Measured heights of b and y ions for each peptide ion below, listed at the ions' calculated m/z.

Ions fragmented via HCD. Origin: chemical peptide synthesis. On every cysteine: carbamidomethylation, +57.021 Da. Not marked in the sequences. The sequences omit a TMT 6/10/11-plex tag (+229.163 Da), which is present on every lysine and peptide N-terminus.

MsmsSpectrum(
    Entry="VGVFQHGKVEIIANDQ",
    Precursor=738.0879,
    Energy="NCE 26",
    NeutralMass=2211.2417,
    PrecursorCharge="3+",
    msms=[(147.076, 40, "y1"), (262.103, 40, "y2"), (376.146, 20, "y3"), (447.183, 40, "y4"), (560.267, 20, "y5"), (656.401, 20, "b8++"), (705.935, 40, "b9++"), (760.456, 20, "b5"), (770.456, 80, "b10++"), (826.998, 100, "b11++"), (883.540, 100, "b12++"), (919.059, 60, "b13++"), (976.080, 40, "b14++"), (1033.594, 40, "b15++")]
)

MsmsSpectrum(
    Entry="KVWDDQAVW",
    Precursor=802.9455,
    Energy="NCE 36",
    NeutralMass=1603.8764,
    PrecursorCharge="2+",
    msms=[(205.097, 9, "y1"), (304.166, 3, "y2"), (494.305, 23, "b4++"), (551.818, 100, "b5++"), (587.428, 9, "b1"), (615.848, 90, "b6++"), (651.366, 59, "b7++"), (686.497, 4, "b2"), (700.901, 8, "b8++"), (872.576, 2, "b3"), (987.603, 5, "b4"), (1102.630, 12, "b5"), (1230.688, 7, "b6"), (1301.725, 6, "b7")]
)

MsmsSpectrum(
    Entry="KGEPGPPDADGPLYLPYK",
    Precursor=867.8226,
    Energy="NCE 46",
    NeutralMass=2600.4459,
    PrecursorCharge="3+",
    msms=[(294.218, 4, "b1++"), (318.700, 4, "y3++"), (322.728, 10, "b2++"), (376.276, 82, "y1"), (387.250, 72, "b3++"), (435.776, 20, "b4++"), (464.287, 58, "b5++"), (512.813, 21, "b6++"), (513.315, 14, "y6++"), (539.339, 37, "y2"), (561.340, 3, "b7++"), (561.842, 2, "y7++"), (587.428, 25, "b1"), (618.853, 51, "b8++"), (636.392, 100, "y3"), (644.450, 15, "b2"), (654.372, 5, "b9++"), (711.885, 20, "b10++"), (740.396, 17, "b11++"), (740.898, 12, "y11++"), (749.476, 12, "y4"), (773.492, 46, "b3"), (788.922, 3, "b12++"), (789.424, 2, "y12++"), (870.545, 6, "b4"), (912.539, 2, "y5"), (927.566, 18, "b5"), (1236.699, 3, "b8"), (1422.763, 2, "b10")]
)

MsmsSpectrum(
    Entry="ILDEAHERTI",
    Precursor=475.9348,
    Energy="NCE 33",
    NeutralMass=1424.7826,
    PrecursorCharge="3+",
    msms=[(132.102, 3, "y1"), (233.150, 3, "y2"), (328.180, 83, "y5++"), (343.254, 23, "b1"), (363.698, 42, "y6++"), (389.251, 17, "y3"), (428.220, 14, "y7++"), (454.756, 10, "b6++"), (456.338, 20, "b2"), (485.733, 4, "y8++"), (518.293, 77, "y4"), (542.275, 14, "y9++"), (571.365, 100, "b3"), (597.327, 3, "b8++"), (647.851, 1, "b9++"), (655.352, 55, "y5"), (700.408, 75, "b4"), (726.389, 13, "y6"), (771.445, 41, "b5"), (855.432, 3, "y7"), (970.459, 3, "y8"), (1083.543, 3, "y9")]
)

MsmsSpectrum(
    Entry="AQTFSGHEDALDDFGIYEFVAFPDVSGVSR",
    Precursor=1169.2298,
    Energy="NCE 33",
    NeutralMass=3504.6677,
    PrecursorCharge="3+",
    msms=[(175.119, 7, "y1"), (262.151, 3, "y2"), (301.207, 4, "b1"), (418.241, 4, "y4"), (479.751, 7, "b7++"), (505.273, 7, "y5"), (544.272, 13, "b8++"), (601.786, 40, "b9++"), (604.341, 24, "y6"), (637.304, 49, "b10++"), (677.382, 5, "b4"), (693.846, 17, "b11++"), (719.368, 3, "y7"), (751.360, 36, "b12++"), (764.414, 5, "b5"), (808.873, 67, "b13++"), (816.421, 57, "y8"), (821.435, 7, "b6"), (882.407, 25, "b14++"), (910.918, 100, "b15++"), (958.494, 10, "b7"), (963.489, 27, "y9"), (967.460, 31, "b16++"), (1034.526, 46, "y10"), (1048.992, 12, "b17++"), (1087.537, 6, "b8"), (1113.513, 27, "b18++"), (1133.595, 19, "y11"), (1187.047, 10, "b19++"), (1202.564, 6, "b9"), (1236.581, 4, "b20++"), (1280.663, 12, "y12"), (1409.706, 10, "y13"), (1572.769, 9, "y14")]
)

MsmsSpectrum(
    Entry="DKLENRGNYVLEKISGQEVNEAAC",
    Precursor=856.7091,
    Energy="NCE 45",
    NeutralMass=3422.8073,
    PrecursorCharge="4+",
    msms=[(179.048, 100, "y1"), (250.086, 20, "y2"), (321.123, 1, "y3"), (345.197, 12, "b1"), (408.273, 1, "b3++"), (462.602, 1, "b8+++"), (472.794, 4, "b4++"), (516.956, 2, "b9+++"), (529.816, 2, "b5++"), (549.979, 2, "b10+++"), (587.674, 2, "b11+++"), (607.867, 2, "b6++"), (630.688, 1, "b12+++"), (636.377, 1, "b7++"), (693.399, 2, "b8++"), (702.455, 3, "b2"), (749.774, 4, "b13+++"), (774.930, 3, "b9++"), (815.539, 2, "b3"), (824.465, 3, "b10++"), (835.486, 4, "b16+++"), (878.172, 5, "b17+++"), (881.007, 3, "b11++"), (921.187, 5, "b18+++"), (944.582, 3, "b4"), (945.528, 6, "b12++"), (992.224, 2, "b20+++"), (1058.625, 1, "b5")]
)

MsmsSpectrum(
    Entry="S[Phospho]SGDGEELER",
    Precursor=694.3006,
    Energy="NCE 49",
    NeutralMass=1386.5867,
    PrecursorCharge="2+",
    msms=[(175.119, 100, "y1"), (304.162, 11, "y2"), (397.169, 4, "b1"), (417.246, 20, "y3"), (546.288, 13, "y4"), (656.249, 4, "b4"), (713.270, 2, "b5"), (732.352, 38, "y6"), (847.379, 2, "y7"), (904.401, 3, "y8")]
)

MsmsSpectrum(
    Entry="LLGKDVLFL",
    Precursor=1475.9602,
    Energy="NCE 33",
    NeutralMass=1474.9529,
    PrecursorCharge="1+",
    msms=[(343.254, 9, "b1"), (456.338, 11, "b2"), (513.360, 4, "b3"), (870.618, 23, "b4"), (963.608, 4, "y6"), (985.645, 100, "b5"), (1020.629, 15, "y7"), (1084.713, 45, "b6"), (1133.713, 14, "y8"), (1197.797, 54, "b7"), (1344.865, 31, "b8")]
)

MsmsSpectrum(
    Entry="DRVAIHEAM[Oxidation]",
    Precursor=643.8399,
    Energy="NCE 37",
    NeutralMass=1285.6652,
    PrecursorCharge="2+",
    msms=[(166.053, 14, "y1"), (237.090, 5, "y2"), (336.206, 3, "b4++"), (345.197, 6, "b1"), (392.748, 4, "b5++"), (461.277, 67, "b6++"), (501.298, 5, "b2"), (503.192, 5, "y4"), (525.798, 100, "b7++"), (561.317, 47, "b8++"), (600.367, 3, "b3"), (671.404, 9, "b4"), (784.488, 25, "b5"), (921.547, 12, "b6"), (1050.589, 6, "b7")]
)

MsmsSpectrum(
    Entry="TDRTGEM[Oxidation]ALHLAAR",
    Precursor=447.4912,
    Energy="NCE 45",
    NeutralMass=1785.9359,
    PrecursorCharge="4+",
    msms=[(175.119, 100, "y1"), (246.156, 13, "y2"), (284.172, 21, "y5++"), (300.169, 15, "y8+++"), (301.677, 8, "b3++"), (317.193, 65, "y3"), (331.218, 5, "b1"), (340.714, 2, "y6++"), (352.200, 3, "b4++"), (380.711, 15, "b5++"), (430.277, 89, "y4"), (445.232, 98, "b6++"), (446.245, 24, "b2"), (518.750, 17, "b7++"), (554.269, 5, "b8++"), (567.336, 24, "y5"), (610.811, 1, "b9++"), (680.420, 3, "y6"), (751.457, 1, "y7"), (889.458, 4, "b6")]
)

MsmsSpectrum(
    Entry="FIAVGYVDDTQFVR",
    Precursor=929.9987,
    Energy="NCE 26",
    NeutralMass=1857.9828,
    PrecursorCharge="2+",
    msms=[(175.119, 28, "y1"), (274.187, 3, "y2"), (377.239, 57, "b1"), (421.256, 4, "y3"), (490.323, 60, "b2"), (549.314, 3, "y4"), (561.360, 56, "b3"), (650.362, 100, "y5"), (660.428, 72, "b4"), (717.450, 16, "b5"), (765.389, 52, "y6"), (1094.608, 23, "b8"), (1142.548, 6, "y9"), (1199.569, 29, "y10"), (1209.635, 27, "b9"), (1298.638, 10, "y11"), (1369.675, 12, "y12"), (1482.759, 5, "y13")]
)